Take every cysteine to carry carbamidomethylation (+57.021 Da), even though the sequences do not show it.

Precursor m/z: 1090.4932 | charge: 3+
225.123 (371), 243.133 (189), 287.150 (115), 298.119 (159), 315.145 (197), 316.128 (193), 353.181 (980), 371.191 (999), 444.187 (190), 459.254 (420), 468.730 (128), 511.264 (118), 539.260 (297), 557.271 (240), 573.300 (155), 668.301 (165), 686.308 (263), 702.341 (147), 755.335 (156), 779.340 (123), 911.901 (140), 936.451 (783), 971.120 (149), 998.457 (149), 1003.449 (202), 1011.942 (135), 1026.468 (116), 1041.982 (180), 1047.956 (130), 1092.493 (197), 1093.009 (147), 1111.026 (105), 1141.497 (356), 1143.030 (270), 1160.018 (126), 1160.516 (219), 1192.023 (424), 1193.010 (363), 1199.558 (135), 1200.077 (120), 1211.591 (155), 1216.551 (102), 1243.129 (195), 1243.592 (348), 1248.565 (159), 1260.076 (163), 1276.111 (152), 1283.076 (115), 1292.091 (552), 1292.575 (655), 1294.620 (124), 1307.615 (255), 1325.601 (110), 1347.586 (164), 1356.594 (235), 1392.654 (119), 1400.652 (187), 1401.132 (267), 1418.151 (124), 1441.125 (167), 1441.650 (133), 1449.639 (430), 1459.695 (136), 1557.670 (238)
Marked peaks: y5 459.254 | y6 +N 573.300 | y6²⁺ 287.150 | y7 +E 702.341 | y9 +PH 936.451 | y9²⁺ 468.730 | y14 1557.670 | y14²⁺ 779.340 | y17²⁺ +GAH 911.901 | y19²⁺ +AE 1011.942 | y22²⁺ +TSA 1141.497 | y23²⁺ +T 1192.023 | y24²⁺ +L 1248.565 | y25²⁺ +S 1292.091 | y26²⁺ +E 1356.594 | y27²⁺ +W 1449.639 | b2 +EI 243.133 | b3 +Q 371.191 | b4 +W 557.271 | b5 +E 686.308 | y14-H3PO4 1459.695 | y20-H3PO4²⁺ 998.457 | y21-H3PO4²⁺ 1041.982 | y23-H3PO4²⁺ 1143.030 | y23-CH4SO²⁺ 1160.018 | y24-CH4SO²⁺ 1216.551 | y25-CH4SO²⁺ 1260.076 | y25-H2O²⁺ 1283.076 | y26-H3PO4²⁺ 1307.615 | y26-H2O²⁺ 1347.586 | y27-H3PO4²⁺ 1400.652 | y27-NH3²⁺ 1441.125 | b2-H2O 225.123 | b3-H2O 353.181 | b4-H2O 539.260 | b5-H2O 668.301 | b6-H2O 755.335 | internal WE-H2O 298.119 | internal QW 315.145 | internal WE 316.128 | internal QWE 444.187 | y23-CH4SO²⁺ isotope 1160.516 | y25²⁺ isotope 1292.575 | y27-H3PO4²⁺ isotope 1401.132 | y27-NH3²⁺ isotope 1441.650
Best candidate: EIQWESLTTSAAEGAHPS[Phospho]PLM[Oxidation]PHENPASGK with an M+1 precursor, 98%
Modified residues: phosphorylation on S18 and oxidation on M21 | Elemental formula: C137H211N38O51PS | Bonds covered: 14 of 29 | Source protein: G-protein coupled receptor 143 (GPR143, P51810) | Position in protein: 326-355 | Organism: Homo sapiens | Observed mass: 3268.458 Da (M+1 peak)

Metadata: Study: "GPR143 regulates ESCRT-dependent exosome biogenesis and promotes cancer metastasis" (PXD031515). Species sampled: Homo sapiens. The experiment used Q Exactive as its mass spectrometer.